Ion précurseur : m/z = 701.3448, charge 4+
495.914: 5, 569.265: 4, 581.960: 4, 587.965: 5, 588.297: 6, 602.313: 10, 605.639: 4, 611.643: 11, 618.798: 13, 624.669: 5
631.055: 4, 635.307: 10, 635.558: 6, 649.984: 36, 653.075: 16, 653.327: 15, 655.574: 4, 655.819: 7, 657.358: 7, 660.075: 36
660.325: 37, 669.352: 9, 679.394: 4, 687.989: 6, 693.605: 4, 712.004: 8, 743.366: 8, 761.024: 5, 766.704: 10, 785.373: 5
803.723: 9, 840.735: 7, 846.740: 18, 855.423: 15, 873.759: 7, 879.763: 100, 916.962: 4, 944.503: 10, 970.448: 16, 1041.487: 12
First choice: RVEDGIDATRKEDYLADGEFKEVF - highly likely
Molecular formula: C123H188N32O43
Theoretical neutral mass: 2801.3508 Da
Error: -0.3 ppm
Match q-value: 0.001
Measured neutral mass: 2801.350 Da
Residues whose order the peaks leave open: R1-D7, A8-D13, Y14-L15, G18-E19
Fragment annotation:
  495.914 b13 3+
  587.965 b15 3+
  588.297 b15 3+ M+1
  611.643 b16 3+
  649.984 b17 3+
  653.327 b6-NH3
  669.352 y5
  712.004 b19 3+
  743.366 b13 2+
  761.024 b20 3+
  785.373 b7
  803.723 b21 3+
  846.740 b22 3+
  855.423 y7
  879.763 b23 3+
  916.962 b16 2+
  970.448 y8
  1041.487 y9

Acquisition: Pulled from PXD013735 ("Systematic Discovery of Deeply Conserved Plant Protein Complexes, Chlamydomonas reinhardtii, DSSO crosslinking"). In terms of species, the sample is from Chlamydomonas reinhardtii. Co-fractionation and crosslinking mass spectrometry to discover conserved protein complexes in Chlamydomonas reinhardtii. A native cell extract was separated by size exclusion chromatography. Each fraction was crosslinked with DSSO and digested with trypsin or chymotrypsin, and each digest was run twice. Recorded for this sample: run type: fraction series; strain: UTEX 90; material: whole-cell native extract; treatment: DSSO crosslinking (0.5 mM, 1 hour); extract: size exclusion chromatography fraction of native extract; fraction: SEC fraction 19. For digestion, chymotrypsin was used. MS instrument: Orbitrap Fusion Lumos | fragmentation: CID.